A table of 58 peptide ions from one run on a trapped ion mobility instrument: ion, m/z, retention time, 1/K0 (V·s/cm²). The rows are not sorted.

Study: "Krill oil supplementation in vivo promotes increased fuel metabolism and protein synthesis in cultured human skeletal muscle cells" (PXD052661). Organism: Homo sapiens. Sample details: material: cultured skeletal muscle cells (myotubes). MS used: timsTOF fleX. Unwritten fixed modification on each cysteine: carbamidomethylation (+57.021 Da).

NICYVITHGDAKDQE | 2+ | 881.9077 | 18.1 min | 1.017
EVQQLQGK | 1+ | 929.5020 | 7.7 min | 1.252
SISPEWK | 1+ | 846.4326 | 15.7 min | 1.206
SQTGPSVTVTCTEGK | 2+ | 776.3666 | 13.4 min | 0.925
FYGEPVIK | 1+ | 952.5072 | 21.6 min | 1.273
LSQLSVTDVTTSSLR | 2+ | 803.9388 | 30.5 min | 0.967
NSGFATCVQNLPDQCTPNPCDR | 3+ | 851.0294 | 27.3 min | 0.859
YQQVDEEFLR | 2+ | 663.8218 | 24.3 min | 0.879
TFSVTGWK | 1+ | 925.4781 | 24.8 min | 1.268
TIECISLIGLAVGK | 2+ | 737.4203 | 45.1 min | 0.987
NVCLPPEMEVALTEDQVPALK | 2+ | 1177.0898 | 49.2 min | 1.134
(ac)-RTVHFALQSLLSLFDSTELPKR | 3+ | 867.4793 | 60.4 min | 0.903
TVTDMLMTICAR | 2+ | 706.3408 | 38.2 min | 0.907
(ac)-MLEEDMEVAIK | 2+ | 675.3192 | 46.9 min | 0.889
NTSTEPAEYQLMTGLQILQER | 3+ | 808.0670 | 49.7 min | 0.944
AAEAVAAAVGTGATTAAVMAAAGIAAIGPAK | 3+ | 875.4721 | 57.9 min | 1.071
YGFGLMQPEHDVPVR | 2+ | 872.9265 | 29.1 min | 1.043
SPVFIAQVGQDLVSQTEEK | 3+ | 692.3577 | 44.2 min | 0.872
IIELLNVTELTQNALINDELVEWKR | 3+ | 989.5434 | 58.4 min | 0.945
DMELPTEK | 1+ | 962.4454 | 18.7 min | 1.270
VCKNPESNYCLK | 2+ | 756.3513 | 10.1 min | 0.919
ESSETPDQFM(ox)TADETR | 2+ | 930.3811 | 22.5 min | 0.977
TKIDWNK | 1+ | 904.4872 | 9.3 min | 1.255
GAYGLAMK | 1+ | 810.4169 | 15.6 min | 1.196
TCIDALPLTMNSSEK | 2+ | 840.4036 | 32.0 min | 0.972
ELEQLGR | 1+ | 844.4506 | 12.3 min | 1.200
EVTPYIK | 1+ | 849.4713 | 15.1 min | 1.207
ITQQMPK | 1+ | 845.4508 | 8.6 min | 1.223
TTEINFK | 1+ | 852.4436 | 14.3 min | 1.229
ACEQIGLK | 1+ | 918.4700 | 12.2 min | 1.268
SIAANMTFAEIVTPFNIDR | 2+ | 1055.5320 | 54.9 min | 1.096
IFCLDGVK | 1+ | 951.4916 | 26.2 min | 1.272
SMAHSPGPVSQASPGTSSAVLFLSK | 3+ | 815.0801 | 30.1 min | 0.880
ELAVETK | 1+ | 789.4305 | 10.0 min | 1.170
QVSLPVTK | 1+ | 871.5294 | 16.9 min | 1.243
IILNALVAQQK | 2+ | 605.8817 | 29.7 min | 0.861
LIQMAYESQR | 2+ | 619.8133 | 19.1 min | 0.863
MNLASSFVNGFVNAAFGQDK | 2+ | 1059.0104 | 57.0 min | 1.087
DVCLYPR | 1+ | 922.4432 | 20.1 min | 1.263
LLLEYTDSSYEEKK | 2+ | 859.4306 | 22.7 min | 1.028
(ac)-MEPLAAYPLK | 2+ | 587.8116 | 43.6 min | 0.872
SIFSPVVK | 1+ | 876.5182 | 25.2 min | 1.249
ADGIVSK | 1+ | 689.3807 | 7.2 min | 1.083
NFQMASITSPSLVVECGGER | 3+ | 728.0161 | 38.2 min | 0.883
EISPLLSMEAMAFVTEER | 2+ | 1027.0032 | 57.0 min | 1.083
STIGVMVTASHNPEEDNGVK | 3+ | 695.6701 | 20.4 min | 0.863
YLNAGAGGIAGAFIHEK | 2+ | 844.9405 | 29.8 min | 1.099
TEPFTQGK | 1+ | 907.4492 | 9.8 min | 1.251
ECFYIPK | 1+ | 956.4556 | 22.5 min | 1.274
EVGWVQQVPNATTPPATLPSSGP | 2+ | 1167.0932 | 42.0 min | 1.150
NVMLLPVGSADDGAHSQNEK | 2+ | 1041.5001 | 26.0 min | 1.118
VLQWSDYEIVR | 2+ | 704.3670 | 35.2 min | 0.924
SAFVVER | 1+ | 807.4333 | 14.0 min | 1.195
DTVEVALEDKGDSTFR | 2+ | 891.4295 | 24.7 min | 1.056
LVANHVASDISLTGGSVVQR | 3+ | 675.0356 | 26.0 min | 0.897
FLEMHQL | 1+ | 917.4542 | 27.0 min | 1.272
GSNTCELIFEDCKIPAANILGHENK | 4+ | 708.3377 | 35.7 min | 0.883
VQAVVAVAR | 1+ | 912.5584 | 14.8 min | 1.273